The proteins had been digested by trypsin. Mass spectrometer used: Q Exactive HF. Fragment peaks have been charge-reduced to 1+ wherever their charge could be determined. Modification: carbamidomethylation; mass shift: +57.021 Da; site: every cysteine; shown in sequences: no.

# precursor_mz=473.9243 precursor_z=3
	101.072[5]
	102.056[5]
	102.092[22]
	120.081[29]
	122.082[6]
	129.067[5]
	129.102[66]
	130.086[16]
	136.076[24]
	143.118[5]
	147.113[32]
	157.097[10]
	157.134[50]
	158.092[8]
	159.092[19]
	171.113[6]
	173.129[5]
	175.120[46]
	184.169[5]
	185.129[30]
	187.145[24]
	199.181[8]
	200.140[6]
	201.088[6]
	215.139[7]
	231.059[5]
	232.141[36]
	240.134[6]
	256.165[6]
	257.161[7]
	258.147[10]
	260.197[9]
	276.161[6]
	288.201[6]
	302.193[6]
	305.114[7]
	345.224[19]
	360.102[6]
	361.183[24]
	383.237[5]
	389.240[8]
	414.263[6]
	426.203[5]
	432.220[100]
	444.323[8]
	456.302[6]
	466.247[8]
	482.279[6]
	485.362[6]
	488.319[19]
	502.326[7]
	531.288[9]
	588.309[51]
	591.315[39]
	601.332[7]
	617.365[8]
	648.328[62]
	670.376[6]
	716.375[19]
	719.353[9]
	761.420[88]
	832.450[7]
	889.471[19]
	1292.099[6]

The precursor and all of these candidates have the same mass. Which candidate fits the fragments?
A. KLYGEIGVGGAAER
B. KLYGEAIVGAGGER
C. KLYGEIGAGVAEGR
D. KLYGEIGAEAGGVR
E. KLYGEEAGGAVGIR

C
Matched b and y ions by option: 4 for A, 3 for B, 11 for C, 6 for D and 4 for E.

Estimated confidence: 99%
Fragment ions:
- internal-GA-CO, 101.072
- Imm-E, 102.056
- internal-GA, 129.067
- internal-GV-CO, 129.102
- Imm-Y, 136.076
- internal-IG-CO, 143.118
- internal-GV, 157.097
- y1-NH3, 158.092
- internal-IG, 171.113
- y1, 175.120
- internal-AE, 201.088
- y2, 232.141
- y3, 361.183
- y4, 432.220
- y5, 531.288
- y6, 588.309
- b5, 591.315
- y8, 716.375
- b7, 761.420
- b8, 832.450
- b9, 889.471